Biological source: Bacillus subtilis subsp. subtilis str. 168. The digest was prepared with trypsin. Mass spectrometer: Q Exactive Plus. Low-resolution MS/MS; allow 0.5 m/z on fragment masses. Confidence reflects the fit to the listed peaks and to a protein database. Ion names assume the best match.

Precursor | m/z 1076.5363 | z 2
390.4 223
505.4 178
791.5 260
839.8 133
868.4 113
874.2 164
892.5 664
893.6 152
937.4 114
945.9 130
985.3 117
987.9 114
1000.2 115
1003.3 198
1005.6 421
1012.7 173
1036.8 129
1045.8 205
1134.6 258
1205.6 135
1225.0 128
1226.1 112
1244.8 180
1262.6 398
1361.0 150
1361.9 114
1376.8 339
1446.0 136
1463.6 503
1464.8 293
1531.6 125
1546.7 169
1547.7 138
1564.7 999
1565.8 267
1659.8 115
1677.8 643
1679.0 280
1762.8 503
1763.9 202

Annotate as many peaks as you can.
mz,ion
390.4,y(3)+ +WGK
505.4,y(4)+ +D
791.5,y(7)+ +GTK
892.5,y(8)+ +T
1005.6,y(9)+ +I
1134.6,y(10)+ +E
1205.6,y(11)+ +A
1262.6,y(12)+ +G
1376.8,y(13)+ +N
1463.6,y(14)+ +S
1564.7,y(15)+ +T
1677.8,y(16)+ +L
839.8,y(16)++
945.9,y(18)++ +NV
1003.3,y(19)++ +N
1762.8,b(17)+
1546.7,y(15)-H2O+
1659.8,y(16)-H2O+
893.6,y(8)+ iso1
1547.7,y(15)-H2O+ iso1
1565.8,y(15)+ iso1
1679.0,y(16)+ iso1
1763.9,b(17)+ iso1

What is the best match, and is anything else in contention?
FNNVLTSNGAEITGTKDWGK
How sure: 99%

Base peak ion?
The signal at m/z 1564.7 is annotated y(15)+: the last 15 residues (TSNGAEITGTKDWGK), charge 1+.

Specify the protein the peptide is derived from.
Small ribosomal subunit protein bS6 (rpsF, P21468), residues 26 to 45.

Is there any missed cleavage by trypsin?
Cleavage was missed after K16, for a total of 1.

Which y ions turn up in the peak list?
y3, y4, y7, y8, y9, y10, y11, y12, y13, y14, y15, y16, y18 and y19.